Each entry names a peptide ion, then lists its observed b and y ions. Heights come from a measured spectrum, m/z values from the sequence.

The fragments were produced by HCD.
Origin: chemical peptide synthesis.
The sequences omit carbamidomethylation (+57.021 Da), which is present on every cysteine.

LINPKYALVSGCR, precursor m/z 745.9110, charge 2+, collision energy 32
175.119 (73) = y1
227.175 (406) = b2
335.150 (9) = y2
341.218 (177) = b3
392.171 (80) = y3
438.271 (9) = b4
479.203 (242) = y4
527.279 (229) = y9^2
566.366 (10) = b5
575.805 (662) = y10^2
578.271 (260) = y5
632.827 (491) = y11^2
689.369 (91) = y12^2
691.356 (282) = y6
729.429 (54) = b6
762.393 (620) = y7
800.466 (29) = b7
913.551 (12) = b8
925.456 (999) = y8
1012.619 (8) = b9
1053.551 (161) = y9
1150.604 (743) = y10
1264.647 (214) = y11

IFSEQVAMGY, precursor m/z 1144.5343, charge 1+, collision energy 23
261.160 (14) = b2
370.143 (23) = y3
441.180 (12) = y4
477.234 (37) = b4
540.249 (72) = y5
605.293 (263) = b5
668.307 (116) = y6
704.361 (697) = b6
775.398 (879) = b7
797.350 (31) = y7
884.382 (67) = y8
906.439 (999) = b8
963.460 (414) = b9
1031.450 (11) = y9

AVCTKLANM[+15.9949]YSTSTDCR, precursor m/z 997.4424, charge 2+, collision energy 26
171.113 (71) = b2
175.119 (78) = y1
331.143 (176) = b3
335.150 (999) = y2
432.191 (154) = b4
450.177 (81) = y3
551.224 (142) = y4
560.286 (174) = b5
638.256 (126) = y5
673.370 (431) = b6
739.304 (112) = y6
744.407 (350) = b7
781.851 (124) = y13^2
826.336 (170) = y7
832.374 (161) = y14^2
858.450 (78) = b8
912.390 (414) = y15^2
961.924 (48) = y16^2
1136.435 (158) = y9
1168.549 (75) = b10
1250.478 (394) = y10
1321.515 (672) = y11
1434.599 (433) = y12
1562.694 (87) = y13
1659.735 (249) = b15
1663.741 (58) = y14

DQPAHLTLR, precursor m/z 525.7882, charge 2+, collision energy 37
175.119 (201) = y1
244.093 (365) = b2
288.203 (51) = y2
320.200 (626) = y5^2
341.146 (33) = b3
355.719 (153) = y6^2
389.251 (234) = y3
404.245 (548) = y7^2
412.183 (11) = b4
502.335 (400) = y4
549.242 (12) = b5
639.394 (376) = y5
710.431 (259) = y6
807.484 (999) = y7

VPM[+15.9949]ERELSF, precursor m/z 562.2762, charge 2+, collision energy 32
166.086 (167) = y1
197.128 (30) = b2
253.118 (138) = y2
379.679 (10) = b6^2
436.221 (23) = b7^2
512.742 (999) = y8^2
651.346 (35) = y5
758.350 (20) = b6
780.389 (115) = y6
871.434 (41) = b7
927.424 (184) = y7
958.466 (35) = b8
1024.477 (146) = y8

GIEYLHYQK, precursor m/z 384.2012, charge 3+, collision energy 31
147.113 (811) = y1
171.113 (460) = b2
275.171 (329) = y2
288.150 (633) = y4^2
344.692 (242) = y5^2
426.224 (172) = y6^2
438.235 (999) = y3
490.745 (50) = y7^2
575.294 (906) = y4
576.303 (255) = b5
851.441 (99) = y6

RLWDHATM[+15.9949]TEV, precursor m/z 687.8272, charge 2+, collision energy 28
270.192 (44) = b2
348.177 (73) = y3
354.682 (39) = b5^2
390.201 (82) = b6^2
440.725 (208) = b7^2
456.272 (82) = b3
495.212 (46) = y4
514.243 (375) = b8^2
564.766 (313) = b9^2
571.299 (269) = b4
596.260 (33) = y5
629.288 (999) = b10^2
708.358 (269) = b5
779.395 (378) = b6
804.356 (73) = y7
880.442 (219) = b7
1027.478 (120) = b8
1128.526 (43) = b9

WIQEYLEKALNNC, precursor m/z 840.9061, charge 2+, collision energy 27
179.048 (551) = y1
293.091 (946) = y2
300.171 (882) = b2
407.134 (841) = y3
428.229 (741) = b3
520.218 (199) = y4
557.272 (495) = b4
581.301 (59) = b9^2
591.255 (206) = y5
637.843 (53) = b10^2
691.324 (350) = y11^2
694.864 (69) = b11^2
719.350 (732) = y6
720.335 (490) = b5
747.867 (45) = y12^2
751.886 (100) = b12^2
833.419 (272) = b6
848.393 (889) = y7
961.477 (999) = y8
962.462 (521) = b7
1090.557 (157) = b8
1124.541 (856) = y9
1161.594 (369) = b9
1253.583 (690) = y10
1274.678 (574) = b10
1381.642 (737) = y11
1388.721 (258) = b11
1494.726 (74) = y12
1502.764 (72) = b12

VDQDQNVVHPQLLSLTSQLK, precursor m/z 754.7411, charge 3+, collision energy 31
147.113 (294) = y1
215.103 (346) = b2
260.197 (187) = y2
343.161 (181) = b3
458.188 (88) = b4
475.287 (195) = y4
576.335 (296) = y5
614.369 (382) = y11^2
682.898 (344) = y12^2
687.344 (46) = b12^2
689.419 (117) = y6
700.290 (79) = b6
732.433 (193) = y13^2
776.451 (487) = y7
781.967 (218) = y14^2
838.988 (455) = y15^2
889.535 (238) = y8
903.018 (386) = y16^2
960.531 (739) = y17^2
1024.560 (141) = y18^2
1082.074 (307) = y19^2
1130.678 (59) = y10
1227.731 (999) = y11
1364.790 (250) = y12
1463.858 (66) = y13

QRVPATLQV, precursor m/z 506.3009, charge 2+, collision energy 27
118.086 (48) = y1
246.145 (298) = y2
276.666 (7) = b5^2
285.167 (25) = b2
327.190 (116) = b6^2
359.229 (45) = y3
383.732 (252) = b7^2
384.235 (193) = b3
447.761 (224) = b8^2
460.277 (10) = y4
481.288 (8) = b4
552.325 (193) = b5
628.366 (51) = y6
653.373 (773) = b6
727.435 (13) = y7
766.457 (999) = b7
894.516 (159) = b8

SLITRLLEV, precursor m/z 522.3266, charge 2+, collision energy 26
118.086 (157) = y1
201.123 (475) = b2
247.129 (118) = y2
286.182 (11) = b5^2
314.207 (68) = b3
342.724 (20) = b6^2
360.213 (29) = y3
399.266 (24) = b7^2
415.255 (12) = b4
422.269 (93) = y7^2
463.787 (84) = b8^2
571.356 (66) = b5
629.398 (57) = y5
684.440 (133) = b6
730.446 (530) = y6
797.524 (539) = b7
843.530 (999) = y7
926.567 (338) = b8

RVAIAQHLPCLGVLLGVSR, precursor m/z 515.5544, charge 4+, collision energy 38
175.119 (123) = y1
262.151 (52) = y2
266.166 (25) = y5^2
327.214 (14) = b3
361.219 (79) = y3
388.730 (284) = b7^2
418.241 (999) = y4
440.298 (28) = b4
445.272 (307) = b8^2
493.798 (85) = b9^2
511.335 (21) = b5
531.325 (556) = y5
573.814 (338) = b10^2
630.356 (84) = b11^2
639.394 (112) = b6
644.409 (250) = y6
658.866 (618) = b12^2
708.401 (185) = b13^2
743.477 (29) = y7
764.943 (20) = b14^2
776.453 (127) = b7
800.499 (40) = y8
889.537 (465) = b8

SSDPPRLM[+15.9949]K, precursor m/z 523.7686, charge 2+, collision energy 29
147.113 (29) = y1
175.071 (28) = b2
290.098 (44) = b3
379.223 (999) = y6^2
436.737 (47) = y7^2
660.386 (115) = y5
757.439 (320) = y6
872.466 (47) = y7

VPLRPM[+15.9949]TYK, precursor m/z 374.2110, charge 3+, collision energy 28
147.113 (159) = y1
197.128 (15) = b2
310.176 (69) = y2
328.160 (5) = y5^2
406.210 (88) = y6^2
411.224 (27) = y3
462.752 (484) = y7^2
511.279 (999) = y8^2
655.312 (45) = y5
811.449 (79) = b7
924.497 (17) = y7